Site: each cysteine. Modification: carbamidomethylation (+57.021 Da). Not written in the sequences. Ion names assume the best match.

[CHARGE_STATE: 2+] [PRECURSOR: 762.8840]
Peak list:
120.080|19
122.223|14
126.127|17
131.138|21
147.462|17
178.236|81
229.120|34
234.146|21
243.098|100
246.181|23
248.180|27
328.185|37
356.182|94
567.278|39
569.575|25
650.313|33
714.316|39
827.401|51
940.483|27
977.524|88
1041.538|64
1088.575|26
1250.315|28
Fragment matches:
234.146  y2
714.316  y6
827.401  y7
1041.538  y9
243.098  b2
356.182  b3
650.313  y6-64
567.278  b5-18
328.185  a3
120.080  imm. F
ID: (+42.01)-AEIQTLIEM(+15.99)GFSK (confidence 0.99)
Monoisotopic mass: 1523.7541 Da
Share of listed intensity explained: 54%
Bond coverage: 6 of 12
Neutral mass: 1523.753 Da

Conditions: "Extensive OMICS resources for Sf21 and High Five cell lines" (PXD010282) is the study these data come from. Species listed for the study: Spodoptera frugiperda and Trichoplusia ni. Experimental condition: strain: High Five; material: cells; extract: tryptic peptides, high pH reversed-phase prefractionated; method: MaxQuant Andromeda peak list, HCD FTMS. The peptides come from proteins digested with trypsin. Fragment peaks have been charge-reduced to 1+ wherever their charge could be determined.